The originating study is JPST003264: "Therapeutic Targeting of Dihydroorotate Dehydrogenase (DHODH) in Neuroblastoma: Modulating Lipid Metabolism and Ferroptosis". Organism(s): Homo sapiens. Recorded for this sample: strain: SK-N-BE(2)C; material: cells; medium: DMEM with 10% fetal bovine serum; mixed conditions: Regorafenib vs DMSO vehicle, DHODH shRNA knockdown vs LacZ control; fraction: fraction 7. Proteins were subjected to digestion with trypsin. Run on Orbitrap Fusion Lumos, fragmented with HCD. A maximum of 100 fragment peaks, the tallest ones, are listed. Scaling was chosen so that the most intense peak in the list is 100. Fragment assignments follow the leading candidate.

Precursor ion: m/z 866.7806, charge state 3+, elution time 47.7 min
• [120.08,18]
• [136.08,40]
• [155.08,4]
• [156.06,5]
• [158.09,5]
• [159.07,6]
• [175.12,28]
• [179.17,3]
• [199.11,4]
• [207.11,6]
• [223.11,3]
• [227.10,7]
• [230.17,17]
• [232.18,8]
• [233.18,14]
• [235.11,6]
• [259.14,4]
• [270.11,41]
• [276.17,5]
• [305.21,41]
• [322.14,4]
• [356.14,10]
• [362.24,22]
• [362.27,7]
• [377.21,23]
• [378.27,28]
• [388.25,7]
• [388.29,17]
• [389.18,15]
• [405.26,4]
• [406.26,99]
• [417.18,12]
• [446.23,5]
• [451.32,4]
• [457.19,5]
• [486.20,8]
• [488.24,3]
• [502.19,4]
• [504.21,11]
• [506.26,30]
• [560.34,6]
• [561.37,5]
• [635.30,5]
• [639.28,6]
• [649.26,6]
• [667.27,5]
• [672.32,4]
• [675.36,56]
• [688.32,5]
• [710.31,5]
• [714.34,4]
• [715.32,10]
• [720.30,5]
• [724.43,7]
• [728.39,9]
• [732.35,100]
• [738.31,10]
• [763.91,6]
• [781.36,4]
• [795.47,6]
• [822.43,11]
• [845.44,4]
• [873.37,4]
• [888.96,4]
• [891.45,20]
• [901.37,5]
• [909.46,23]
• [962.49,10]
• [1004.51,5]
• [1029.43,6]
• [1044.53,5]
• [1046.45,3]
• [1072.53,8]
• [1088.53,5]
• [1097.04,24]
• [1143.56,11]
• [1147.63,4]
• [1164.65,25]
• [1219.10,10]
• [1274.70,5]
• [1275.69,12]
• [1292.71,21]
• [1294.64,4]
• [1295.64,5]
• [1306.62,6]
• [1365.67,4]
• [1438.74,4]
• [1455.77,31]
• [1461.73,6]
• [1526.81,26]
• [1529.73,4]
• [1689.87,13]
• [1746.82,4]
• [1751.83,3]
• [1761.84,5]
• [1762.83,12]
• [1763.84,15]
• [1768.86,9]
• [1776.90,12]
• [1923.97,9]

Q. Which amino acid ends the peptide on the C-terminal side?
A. Residue: arginine (R).

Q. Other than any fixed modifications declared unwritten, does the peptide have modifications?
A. Yes - a TMTpro tag on the N-terminus and a TMTpro tag on K11.

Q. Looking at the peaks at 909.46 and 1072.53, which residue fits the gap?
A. Gap 163.07: tyrosine (Y), residue mass 163.06.

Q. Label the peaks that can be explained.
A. 175.12 = y1; 276.17 = y2; 377.21 = y3; 506.26 = y4; 635.30 = y5; 732.35 = y6; 1164.65 = y7; 1292.71 = y8; 1455.77 = y9; 728.39 = y9++; 1526.81 = y10; 763.91 = y10++; 1689.87 = y11; 845.44 = y11++; 1776.90 = y12; 888.96 = y12++; 1923.97 = y13; 962.49 = y13++; 1097.04 = y16++; 406.26 = b1; 560.34 = b3; 675.36 = b4; 822.43 = b5; 909.46 = b6; 1072.53 = b7; 1143.56 = b8; 1306.62 = b9; 158.09 = y1-NH3; 259.14 = y2-NH3; 488.24 = y4-H2O; 714.34 = y6-H2O; 715.32 = y6-NH3; 1147.63 = y7-NH3; 1274.70 = y8-H2O; 1275.69 = y8-NH3; 1438.74 = y9-NH3; 1088.53 = y16-NH3++; 891.45 = b6-H2O; 378.27 = a1; 1044.53 = a7; 155.08 = int(PG); 199.11 = int(PE-CO); 207.11 = int(FS-CO); 227.10 = int(PE); 235.11 = int(FS); 270.11 = int(PGD); 322.14 = int(SYA); 356.14 = int(PEE); 417.18 = int(PGDF); 457.19 = int(PEET); 504.21 = int(PGDFS); 561.37 = int(QK[TMTpro]); 667.27 = int(PGDFSY); 724.43 = int(YQK[TMTpro]); 795.47 = int(AYQK[TMTpro]); 120.08 = imm(F); 136.08 = imm(Y); 305.21 = tag ion

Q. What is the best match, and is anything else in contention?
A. [TMTpro]-TPGDFSYAYQK[TMTpro]PEETTR, 99%

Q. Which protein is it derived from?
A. Microtubule-associated protein 1B (MAP1B, P46821), residues 1864 to 1880.

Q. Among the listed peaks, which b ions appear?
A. b1, b3, b4, b5, b6, b7, b8 and b9.

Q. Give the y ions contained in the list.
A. y1, y2, y3, y4, y5, y6, y7, y8, y9, y10, y11, y12, y13 and y16.

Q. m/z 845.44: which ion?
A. Peak at m/z 845.44, assigned y11++: the last 11 residues (YAYQKPEETTR), charge 2+.